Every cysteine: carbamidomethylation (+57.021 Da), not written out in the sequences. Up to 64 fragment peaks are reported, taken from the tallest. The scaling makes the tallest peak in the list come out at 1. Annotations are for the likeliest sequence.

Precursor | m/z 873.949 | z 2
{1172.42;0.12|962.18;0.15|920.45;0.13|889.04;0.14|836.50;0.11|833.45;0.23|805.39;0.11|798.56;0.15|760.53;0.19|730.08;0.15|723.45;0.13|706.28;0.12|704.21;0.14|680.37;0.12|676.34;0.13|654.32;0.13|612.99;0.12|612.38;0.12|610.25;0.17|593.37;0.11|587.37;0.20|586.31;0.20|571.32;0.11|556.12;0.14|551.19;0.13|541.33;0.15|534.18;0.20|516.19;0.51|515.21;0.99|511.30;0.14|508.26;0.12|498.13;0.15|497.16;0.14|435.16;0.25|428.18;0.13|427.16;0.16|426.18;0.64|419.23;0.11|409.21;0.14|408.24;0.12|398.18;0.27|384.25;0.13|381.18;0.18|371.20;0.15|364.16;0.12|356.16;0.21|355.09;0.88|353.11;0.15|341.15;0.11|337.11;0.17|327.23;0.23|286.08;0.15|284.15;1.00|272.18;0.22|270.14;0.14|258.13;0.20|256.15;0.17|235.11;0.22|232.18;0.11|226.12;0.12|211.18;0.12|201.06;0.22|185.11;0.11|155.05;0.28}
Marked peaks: 232.18 = y3, 515.21 = y6, 586.31 = y7, 235.11 = b2, 364.16 = b3, 435.16 = b4, 534.18 = b5, 704.21 = b7, 805.39 = b8, 676.34 = a7
Assignment: YAEAVGLTTLAAAPGEAAA
Certainty: very high, 99%
Runners-up: none
PTMs: none
Monoisotopic mass: 1745.8836 Da
Intensity explained: 19%
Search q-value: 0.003
Protein: Gas vesicle protein A (gvpA, Q112M8)
Residues: 57-75
Taxon: Trichodesmium erythraeum
Stretches of unproven order: Y1-A2, G6-L7, T9-A12, P14-E16

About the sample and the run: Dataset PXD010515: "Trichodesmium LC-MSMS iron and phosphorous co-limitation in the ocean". This sample is of Trichodesmium erythraeum IMS101 origin. Sample details: strain: IMS101. enzyme=trypsin. Run on Orbitrap Fusion. Fragment masses are of low resolution, good to about 0.5 m/z.